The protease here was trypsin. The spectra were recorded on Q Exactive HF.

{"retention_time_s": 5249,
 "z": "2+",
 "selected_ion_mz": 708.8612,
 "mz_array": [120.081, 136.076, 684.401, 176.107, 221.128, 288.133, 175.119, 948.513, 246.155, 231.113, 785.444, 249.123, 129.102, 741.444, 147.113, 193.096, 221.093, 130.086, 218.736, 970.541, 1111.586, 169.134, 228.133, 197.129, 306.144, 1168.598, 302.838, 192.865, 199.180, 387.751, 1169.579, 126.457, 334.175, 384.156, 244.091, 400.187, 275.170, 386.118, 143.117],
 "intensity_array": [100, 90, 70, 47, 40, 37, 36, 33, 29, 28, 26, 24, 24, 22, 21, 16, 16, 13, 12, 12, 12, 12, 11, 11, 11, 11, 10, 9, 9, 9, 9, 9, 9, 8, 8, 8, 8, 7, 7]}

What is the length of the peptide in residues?
Peptide length = 12 residues.

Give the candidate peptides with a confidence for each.
FTGYYTPVLEAR (prob. 0.99)

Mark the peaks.
| m/z | ion |
|---|---|
| 120.081 | imm(F) |
| 136.076 | imm(Y) |
| 169.134 | int. PV-CO |
| 175.119 | y(1) |
| 193.096 | int. GY-CO |
| 197.129 | int. PV |
| 221.093 | int. GY |
| 221.128 | a(2) |
| 231.113 | b(2)-H2O |
| 246.155 | y(2) |
| 249.123 | b(2) |
| 288.133 | b(3)-H2O |
| 306.144 | b(3) |
| 384.156 | int. GYY |
| 684.401 | y(6) |
| 785.444 | y(7) |
| 948.513 | y(8) |
| 1111.586 | y(9) |
| 1168.598 | y(10) |

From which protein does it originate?
Membrane-bound lytic murein transglycosylase A (mltA, B4F2F3, Proteus mirabilis), residues 116 to 127.

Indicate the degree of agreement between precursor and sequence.
The calculated m/z equals 708.8615; accordingly, the error equals -0.5 ppm.